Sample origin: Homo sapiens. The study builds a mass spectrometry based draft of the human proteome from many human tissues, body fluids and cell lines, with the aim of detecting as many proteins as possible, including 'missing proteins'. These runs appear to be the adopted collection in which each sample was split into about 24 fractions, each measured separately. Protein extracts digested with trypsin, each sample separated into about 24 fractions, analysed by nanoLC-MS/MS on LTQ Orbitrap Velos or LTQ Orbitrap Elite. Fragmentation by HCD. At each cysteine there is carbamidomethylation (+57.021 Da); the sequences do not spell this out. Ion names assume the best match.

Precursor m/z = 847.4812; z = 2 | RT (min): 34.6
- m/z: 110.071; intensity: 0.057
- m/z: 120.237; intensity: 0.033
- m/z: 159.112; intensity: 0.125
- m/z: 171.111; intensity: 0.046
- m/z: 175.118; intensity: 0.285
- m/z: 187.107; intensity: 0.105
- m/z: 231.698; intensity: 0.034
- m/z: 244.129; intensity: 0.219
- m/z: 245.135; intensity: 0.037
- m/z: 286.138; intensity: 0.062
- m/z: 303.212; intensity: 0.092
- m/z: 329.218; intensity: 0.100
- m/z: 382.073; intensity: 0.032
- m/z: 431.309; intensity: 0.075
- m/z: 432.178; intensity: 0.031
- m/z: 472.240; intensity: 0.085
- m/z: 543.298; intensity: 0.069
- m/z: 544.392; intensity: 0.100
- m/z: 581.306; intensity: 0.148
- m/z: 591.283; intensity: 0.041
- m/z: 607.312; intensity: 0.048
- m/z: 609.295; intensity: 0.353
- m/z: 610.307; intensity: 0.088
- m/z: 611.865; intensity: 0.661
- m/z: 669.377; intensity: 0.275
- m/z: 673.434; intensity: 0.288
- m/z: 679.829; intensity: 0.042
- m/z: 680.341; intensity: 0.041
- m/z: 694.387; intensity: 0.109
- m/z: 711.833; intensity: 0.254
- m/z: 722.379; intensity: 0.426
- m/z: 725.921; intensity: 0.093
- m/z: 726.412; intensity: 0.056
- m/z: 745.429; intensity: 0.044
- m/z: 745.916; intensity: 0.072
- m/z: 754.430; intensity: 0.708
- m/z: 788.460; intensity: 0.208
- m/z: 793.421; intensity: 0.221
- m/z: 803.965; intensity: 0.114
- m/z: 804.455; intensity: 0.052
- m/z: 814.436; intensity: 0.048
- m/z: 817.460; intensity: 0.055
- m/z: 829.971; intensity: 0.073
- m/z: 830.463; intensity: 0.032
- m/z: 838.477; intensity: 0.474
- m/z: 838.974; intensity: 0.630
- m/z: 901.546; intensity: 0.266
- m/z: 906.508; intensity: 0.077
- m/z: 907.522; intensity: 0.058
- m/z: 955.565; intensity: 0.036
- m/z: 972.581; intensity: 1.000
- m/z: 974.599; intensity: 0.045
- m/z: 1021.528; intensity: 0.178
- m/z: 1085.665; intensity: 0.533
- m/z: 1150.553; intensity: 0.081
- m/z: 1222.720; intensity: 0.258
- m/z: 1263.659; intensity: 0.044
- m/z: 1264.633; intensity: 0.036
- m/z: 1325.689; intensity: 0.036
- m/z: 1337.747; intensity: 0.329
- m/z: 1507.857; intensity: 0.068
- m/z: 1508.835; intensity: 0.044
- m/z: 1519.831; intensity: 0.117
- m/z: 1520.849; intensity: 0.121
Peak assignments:
y1 +R	175.118
y2 +K	303.212
y3 +K	431.309
y4 +I	544.392
y5 +E	673.434
y6 +D	788.460
y7 +L	901.546
y8 +A	972.581
y9 +L	1085.665
y10 +H	1222.720
y10²⁺	611.865
y11 +D	1337.747
y11²⁺	669.377
y12²⁺ +I	725.921
y13 +G	1507.857
y13²⁺	754.430
y14²⁺ +V	803.965
b2 +SV	187.107
b3 +G	244.129
b5 +ID	472.240
b6 +H	609.295
b7 +L	722.379
b8 +A	793.421
b9 +L	906.508
b10 +D	1021.528
b12 +EI	1263.659
b14 +KK	1519.831
y8-NH3	955.565
y13-H2O²⁺	745.429
y13-NH3²⁺	745.916
b6-H2O	591.283
a2	159.112
a6	581.306
a7	694.387
parent-H2O²⁺	838.477
parent-NH3²⁺	838.974
int GI	171.111
int GID	286.138
Imm-H	110.071
Best candidate: SVGIDHLALDEIKKR
P(correct): 99%
Other possibilities: n/a
Modifications: none
Theoretical neutral mass: 1692.9523 Da
Explained intensity: 85%
Bonds covered: 14 of 14
Protein match: Glyoxylate reductase/hydroxypyruvate reductase (GRHPR, Q9UBQ7)
Location: 82-96
Protein's organism: Homo sapiens